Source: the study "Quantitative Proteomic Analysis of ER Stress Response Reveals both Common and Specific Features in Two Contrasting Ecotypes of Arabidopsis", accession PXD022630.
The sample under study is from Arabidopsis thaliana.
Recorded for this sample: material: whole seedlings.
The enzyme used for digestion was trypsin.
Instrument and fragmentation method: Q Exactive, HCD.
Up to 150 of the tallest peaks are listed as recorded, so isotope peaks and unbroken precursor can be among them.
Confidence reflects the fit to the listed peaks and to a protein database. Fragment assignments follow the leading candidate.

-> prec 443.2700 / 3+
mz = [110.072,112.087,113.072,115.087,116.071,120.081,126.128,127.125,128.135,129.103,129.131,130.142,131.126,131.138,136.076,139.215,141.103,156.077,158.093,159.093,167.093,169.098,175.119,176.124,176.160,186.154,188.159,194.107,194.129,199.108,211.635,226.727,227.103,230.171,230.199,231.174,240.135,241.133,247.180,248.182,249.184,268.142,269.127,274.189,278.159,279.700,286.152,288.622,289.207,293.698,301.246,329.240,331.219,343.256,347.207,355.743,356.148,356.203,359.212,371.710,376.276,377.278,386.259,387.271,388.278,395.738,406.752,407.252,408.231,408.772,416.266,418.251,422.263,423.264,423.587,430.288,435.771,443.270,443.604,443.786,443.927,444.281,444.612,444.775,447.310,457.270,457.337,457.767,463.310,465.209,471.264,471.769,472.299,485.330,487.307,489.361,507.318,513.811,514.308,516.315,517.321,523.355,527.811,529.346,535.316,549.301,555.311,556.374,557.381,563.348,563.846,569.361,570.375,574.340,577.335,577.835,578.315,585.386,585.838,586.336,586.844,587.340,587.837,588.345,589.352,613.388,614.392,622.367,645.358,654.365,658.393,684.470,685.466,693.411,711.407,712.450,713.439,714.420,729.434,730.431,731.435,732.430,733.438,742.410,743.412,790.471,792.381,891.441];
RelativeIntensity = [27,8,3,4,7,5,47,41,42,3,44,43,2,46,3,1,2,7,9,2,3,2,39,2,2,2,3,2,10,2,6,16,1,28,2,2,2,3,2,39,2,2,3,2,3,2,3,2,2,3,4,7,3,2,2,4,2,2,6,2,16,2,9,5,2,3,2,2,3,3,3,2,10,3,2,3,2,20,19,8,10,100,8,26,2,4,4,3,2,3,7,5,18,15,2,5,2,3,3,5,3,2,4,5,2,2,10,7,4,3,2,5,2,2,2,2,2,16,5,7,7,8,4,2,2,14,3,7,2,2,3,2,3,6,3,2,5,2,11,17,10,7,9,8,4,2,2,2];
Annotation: 175.12 -> y1 +R, 274.19 -> y2 +V, 387.27 -> y3 +L, 516.32 -> y4 +E, 645.36 -> y5 +E, 742.41 -> y6 +P, 371.71 -> y6 2+, 329.24 -> b1 +(tmt)-V, 430.29 -> b2 +T, 293.70 -> b3 2+ +R, 406.75 -> b5 2+ +PE, 471.26 -> b6 2+ +E, 527.81 -> b7 2+ +L, 577.34 -> b8 2+ +V, 158.09 -> y1-NH3, 569.36 -> b3-NH3, 301.25 -> a1, 443.27 -> parent 3+, 112.09 -> Imm-R-NH3, 230.17 -> cleaved tag, 126.13 -> reporter ion, 127.13 -> reporter ion, 128.14 -> reporter ion, 129.13 -> reporter ion, 130.14 -> reporter ion, 131.14 -> reporter ion, 159.09 -> y1-NH3 isotope, 176.12 -> y1 isotope, 231.17 -> cleaved tag isotope, 388.28 -> y3 isotope, 407.25 -> b5 2+ isotope, 443.60 -> parent 3+ isotope, 471.77 -> b6 2+ isotope, 517.32 -> y4 isotope, 570.38 -> b3-NH3 isotope, 577.84 -> b8 2+ isotope, 743.41 -> y6 isotope
Top hit: (tmt)-VTRPEELVR - very high, 99%
Modifications: a TMT 6/10/11-plex tag on the N-terminus
Calculated mass: 1326.7822 Da
Mass error: +4.5 ppm
Bonds covered: 8 of 8
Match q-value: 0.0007
Neutral mass: 1326.788 Da
Order taken from the database: none